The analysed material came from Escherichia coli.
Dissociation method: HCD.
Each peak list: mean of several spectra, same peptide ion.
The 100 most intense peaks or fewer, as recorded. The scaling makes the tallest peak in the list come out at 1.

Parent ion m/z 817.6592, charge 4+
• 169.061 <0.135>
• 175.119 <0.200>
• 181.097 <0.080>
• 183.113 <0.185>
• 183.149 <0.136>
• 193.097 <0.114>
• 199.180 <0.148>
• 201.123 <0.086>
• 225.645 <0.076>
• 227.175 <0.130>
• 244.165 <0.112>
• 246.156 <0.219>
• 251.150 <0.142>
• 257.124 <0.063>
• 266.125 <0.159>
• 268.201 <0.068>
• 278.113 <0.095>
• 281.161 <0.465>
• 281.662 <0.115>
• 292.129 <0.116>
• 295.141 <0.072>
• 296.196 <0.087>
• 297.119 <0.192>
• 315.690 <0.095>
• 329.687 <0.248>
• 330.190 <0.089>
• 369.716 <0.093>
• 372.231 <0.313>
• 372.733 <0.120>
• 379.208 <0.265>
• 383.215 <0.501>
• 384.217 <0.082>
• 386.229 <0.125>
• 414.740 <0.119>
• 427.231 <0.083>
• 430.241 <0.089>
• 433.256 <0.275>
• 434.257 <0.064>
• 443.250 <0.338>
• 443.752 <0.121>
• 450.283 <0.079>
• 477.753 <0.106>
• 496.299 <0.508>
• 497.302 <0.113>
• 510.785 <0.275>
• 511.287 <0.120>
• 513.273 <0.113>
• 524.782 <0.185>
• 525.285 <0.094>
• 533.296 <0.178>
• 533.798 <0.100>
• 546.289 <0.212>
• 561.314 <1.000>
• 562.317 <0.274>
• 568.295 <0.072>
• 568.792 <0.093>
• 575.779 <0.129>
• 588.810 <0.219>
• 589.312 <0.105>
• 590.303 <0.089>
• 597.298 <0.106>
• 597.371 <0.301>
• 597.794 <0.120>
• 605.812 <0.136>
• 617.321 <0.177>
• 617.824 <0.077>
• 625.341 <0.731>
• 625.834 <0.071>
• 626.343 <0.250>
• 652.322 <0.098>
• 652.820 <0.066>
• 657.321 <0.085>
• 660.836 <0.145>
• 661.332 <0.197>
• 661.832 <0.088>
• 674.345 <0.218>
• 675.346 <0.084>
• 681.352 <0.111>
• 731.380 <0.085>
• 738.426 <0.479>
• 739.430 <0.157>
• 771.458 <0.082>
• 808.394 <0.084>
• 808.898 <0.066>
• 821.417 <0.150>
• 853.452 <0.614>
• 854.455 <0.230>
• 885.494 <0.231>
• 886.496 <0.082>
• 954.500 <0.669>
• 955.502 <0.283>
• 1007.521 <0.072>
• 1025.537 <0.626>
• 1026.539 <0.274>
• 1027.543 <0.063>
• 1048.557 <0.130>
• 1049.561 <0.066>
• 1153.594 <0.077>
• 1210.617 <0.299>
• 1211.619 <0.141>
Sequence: FCLPNSRVM[Oxidation]IHQPLGGYQGQATDIEIHAR (confidence 85%) or none of these (confidence 15%)
Modifications: oxidation on M9 | Formula: C142H223N43O42S2 | Theoretical neutral mass: 3266.6077 Da | Explained intensity: 47% | Cleavages seen: 12 of 28 | From protein: ATP-dependent Clp protease proteolytic subunit (clpP, P0A6G7) | Residues: 126-154 | Species: Escherichia coli | Stretches of unproven order: F1-L14, G15-Q18
Interpreted peaks: 175.119: y1 +R, 246.156: y2 +A, 383.215: y3 +H, 496.299: y4 +I, 625.341: y5 +E, 738.426: y6 +I, 369.716: y6++, 853.452: y7 +D, 427.231: y7++, 954.500: y8 +T, 477.753: y8++, 1025.537: y9 +A, 513.273: y9++, 1153.594: y10 +Q, 1210.617: y11 +G, 605.812: y11++, 808.394: y15++, 1007.521: y9-H2O, 568.295: y10-H2O++, 568.792: y10-NH3++, 597.298: y11-NH3++, 660.836: y12-H2O++, 661.332: y12-NH3++, 257.124: int. GQA, 278.113: int. GGY, 379.208: int. IHQ, 384.217: y3 13C, 497.302: y4 13C, 597.794: y11-NH3++ 13C, 626.343: y5 13C, 661.832: y12-NH3++ 13C, 739.430: y6 13C, 808.898: y15++ 13C, 854.455: y7 13C, 955.502: y8 13C, 1026.539: y9 13C, 1027.543: y9 13C2, 1211.619: y11 13C